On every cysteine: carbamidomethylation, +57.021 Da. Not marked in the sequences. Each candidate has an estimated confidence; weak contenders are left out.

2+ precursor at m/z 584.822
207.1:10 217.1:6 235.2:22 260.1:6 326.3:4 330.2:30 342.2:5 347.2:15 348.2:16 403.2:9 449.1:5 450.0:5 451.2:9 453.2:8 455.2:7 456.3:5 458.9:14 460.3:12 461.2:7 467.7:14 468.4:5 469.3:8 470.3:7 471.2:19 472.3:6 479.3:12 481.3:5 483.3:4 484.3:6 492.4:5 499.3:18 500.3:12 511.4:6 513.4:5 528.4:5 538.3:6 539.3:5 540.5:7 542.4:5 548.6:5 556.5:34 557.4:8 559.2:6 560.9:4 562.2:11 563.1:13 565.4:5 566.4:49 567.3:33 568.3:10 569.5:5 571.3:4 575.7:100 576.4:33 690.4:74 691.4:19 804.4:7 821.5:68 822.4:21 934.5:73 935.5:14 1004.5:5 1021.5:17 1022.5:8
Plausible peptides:
1. FSLMTELSIK - 0.99
Modified residues: none
Elemental formula: C53H89N11O16S
Calculated mass: 1167.6209 Da
Intensity explained: 56%
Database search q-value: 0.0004
Measured neutral mass: 1167.629 Da
Peptide ends: one end was not made by the enzyme
Peaks accounted for: 207.1: a2, 217.1: b2-H2O, 235.2: b2, 260.1: y2, 330.2: b3-H2O, 347.2: y3, 348.2: b3, 451.2: a4, 458.9: y8-H2O²⁺, 460.3: y4, 467.7: y8²⁺, 479.3: b4, 511.4: y9²⁺, 571.3: y5-H2O, 575.7: precursor-H2O²⁺, 690.4: y6, 821.5: y7, 822.4: b7, 934.5: y8, 935.5: y8 13C, 1021.5: y9, 1022.5: b9

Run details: Experimental condition: run type: standard; material: synthetic tryptic peptide pool. Spectra from Orbitrap Fusion ETD, fragmentation method CID. Fragment m/z values are accurate only to about 0.5. Source: synthetic peptides.